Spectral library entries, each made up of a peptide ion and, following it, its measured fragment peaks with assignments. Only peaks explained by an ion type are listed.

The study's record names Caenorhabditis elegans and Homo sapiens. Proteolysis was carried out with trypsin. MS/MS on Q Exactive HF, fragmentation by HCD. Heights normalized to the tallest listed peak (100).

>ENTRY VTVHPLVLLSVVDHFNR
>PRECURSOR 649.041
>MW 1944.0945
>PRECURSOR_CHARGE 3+
[159.11,9.9] (SV-CO internal)
[173.13,19.5] (a2)
[175.12,19.5] (y1)
[183.11,14.6] (b2-H2O)
[183.15,36.7] (PL-CO internal)
[187.11,9.6] (SV internal)
[201.12,22.1] (b2)
[209.14,17.1] (VH-CO internal)
[211.14,57.5] (PL internal)
[213.16,12.3] (LV internal)
[235.12,13.0] (HP internal)
[237.13,18.4] (VH internal)
[287.15,22.2] (y4(2+))
[310.21,49.0] (PLV internal)
[338.18,10.3] (TVH internal)
[344.66,11.7] (y5(2+))
[394.20,16.8] (y6(2+))
[409.26,26.7] (a4)
[423.30,21.4] (PLVL internal)
[436.23,25.6] (y3)
[437.25,31.9] (b4)
[573.29,100.0] (y4)
[647.39,16.4] (b6)
[688.32,57.1] (y5)
[746.46,44.2] (b7)
[754.93,13.6] (y13(2+))
[787.38,59.2] (y6)
[859.54,36.3] (b8)
[886.45,21.5] (y7)
[972.62,9.6] (b9)
[973.48,64.5] (y8)
[1041.65,19.7] (b10-H2O)
[1086.57,29.6] (y9)
[1199.65,22.3] (y10)
[1298.71,12.0] (y11)
//
Confidence in the match: confident, 99%

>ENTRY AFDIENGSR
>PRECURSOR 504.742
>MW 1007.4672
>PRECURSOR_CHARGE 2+
[86.10,42.7] (immonium L/I)
[102.06,5.1] (immonium E)
[120.08,100.0] (immonium F)
[158.09,8.6] (y1-NH3)
[175.12,23.3] (y1)
[191.12,98.1] (a2)
[219.11,24.4] (b2)
[263.10,13.8] (FD internal)
[319.17,7.0] (y3)
[334.14,30.2] (b3)
[416.19,6.1] (y4-NH3)
[433.22,25.8] (y4)
[562.26,38.0] (y5)
[675.34,29.0] (y6)
[790.37,58.7] (y7)
//
Confidence in the match: confident, 99%

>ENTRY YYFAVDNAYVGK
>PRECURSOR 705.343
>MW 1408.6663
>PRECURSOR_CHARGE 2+
[120.08,22.8] (immonium F)
[129.10,20.8] (y1-H2O)
[130.09,9.2] (y1-NH3)
[136.08,100.0] (immonium Y)
[147.11,18.5] (y1)
[171.11,4.5] (AV internal)
[186.12,4.4] (y2-H2O)
[204.13,11.5] (y2)
[219.11,6.7] (FA internal)
[299.14,52.6] (a2)
[301.12,7.6] (DNA internal)
[303.20,8.1] (y3)
[327.13,19.5] (b2)
[466.27,5.3] (y4)
[766.37,7.6] (y7)
[865.45,6.1] (y8)
[936.48,6.6] (y9)
[1083.54,7.9] (y10)
//
Confidence in the match: confident, 99%